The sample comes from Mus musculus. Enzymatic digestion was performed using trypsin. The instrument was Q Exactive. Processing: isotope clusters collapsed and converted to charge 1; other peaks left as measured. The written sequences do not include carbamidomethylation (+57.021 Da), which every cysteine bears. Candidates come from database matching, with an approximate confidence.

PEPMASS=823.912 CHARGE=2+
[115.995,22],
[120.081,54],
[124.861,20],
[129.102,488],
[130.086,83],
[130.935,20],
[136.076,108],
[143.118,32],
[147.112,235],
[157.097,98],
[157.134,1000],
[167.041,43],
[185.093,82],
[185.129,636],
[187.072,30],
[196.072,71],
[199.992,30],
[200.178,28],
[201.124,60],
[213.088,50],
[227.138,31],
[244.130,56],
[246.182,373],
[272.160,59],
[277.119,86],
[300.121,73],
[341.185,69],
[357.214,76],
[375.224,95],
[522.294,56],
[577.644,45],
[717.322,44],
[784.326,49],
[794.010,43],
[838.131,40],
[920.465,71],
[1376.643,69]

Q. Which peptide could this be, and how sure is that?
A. AISPDKDNFHFEVK [firm]

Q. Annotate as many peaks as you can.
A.
157.134 → a(2)
185.129 → b(2)
129.102 → y(1)-H2O
246.182 → y(2)
147.112 → y(1)
157.097 → internal SP-CO
375.224 → y(3)
277.119 → internal FE
130.086 → y(1)-NH3
185.093 → internal SP
357.214 → y(3)-H2O
300.121 → internal SPD
920.465 → y(7)
341.185 → internal PDK
201.124 → internal IS
272.160 → b(3)
244.130 → internal DK
522.294 → y(4)
120.081 → F immonium
213.088 → internal PD
717.322 → internal PDKDNF

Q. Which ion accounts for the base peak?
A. m/z 157.134 corresponds to a(2), i.e. the first 2 residues (AI), charge 1+, minus CO.

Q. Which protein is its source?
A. NAD(P) transhydrogenase, mitochondrial (Nnt, Q61941), residues 398 to 411.

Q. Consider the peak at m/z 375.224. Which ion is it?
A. The peak at m/z 375.224 is assigned to y(3), which represents the last 3 residues (EVK), charge 1+.